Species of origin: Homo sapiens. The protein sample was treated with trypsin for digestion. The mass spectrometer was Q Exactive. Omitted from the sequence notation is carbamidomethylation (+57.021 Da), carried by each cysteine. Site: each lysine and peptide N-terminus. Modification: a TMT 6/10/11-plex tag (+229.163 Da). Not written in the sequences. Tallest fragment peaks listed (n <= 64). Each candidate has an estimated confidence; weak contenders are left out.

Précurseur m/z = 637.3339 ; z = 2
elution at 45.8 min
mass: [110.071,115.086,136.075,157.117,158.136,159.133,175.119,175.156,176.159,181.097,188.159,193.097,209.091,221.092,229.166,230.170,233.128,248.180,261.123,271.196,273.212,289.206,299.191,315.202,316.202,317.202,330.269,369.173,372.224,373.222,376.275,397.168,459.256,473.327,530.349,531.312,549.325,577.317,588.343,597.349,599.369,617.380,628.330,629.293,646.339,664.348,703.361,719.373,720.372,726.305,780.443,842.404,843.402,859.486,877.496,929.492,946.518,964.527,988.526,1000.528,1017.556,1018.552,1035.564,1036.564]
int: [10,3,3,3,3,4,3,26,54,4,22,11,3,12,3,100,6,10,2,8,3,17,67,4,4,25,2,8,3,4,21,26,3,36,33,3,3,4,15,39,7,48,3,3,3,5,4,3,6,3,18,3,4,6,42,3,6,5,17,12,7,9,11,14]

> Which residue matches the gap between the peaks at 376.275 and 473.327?
They sit 97.052 apart, and that matches proline (P) (residue mass 97.053).

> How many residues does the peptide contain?
Number of residues: 7.

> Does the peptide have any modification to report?
Yes, it carries phosphorylation on S1.

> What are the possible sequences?
S(+79.97)PYSGPK, probability 99%

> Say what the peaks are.
Y immonium: 136.075
intact tag: 230.170
a1: 369.173
y1: 376.275
b1: 397.168
y2: 473.327
y3: 530.349
precursor-H3PO4²⁺: 588.343
y4-H2O: 599.369
y4: 617.380
precursor-H2O²⁺: 628.330
a3: 629.293
b4-H3PO4: 646.339
b5-H3PO4: 703.361
b4-H2O: 726.305
y5: 780.443
y6-H2O: 859.486
y6: 877.496

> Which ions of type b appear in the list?
b1.

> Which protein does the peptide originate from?
RNA-binding protein 39 (RBM39, Q14498), residues 97 to 103.

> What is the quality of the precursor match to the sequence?
Calc. m/z 637.3333, error +0.9 ppm.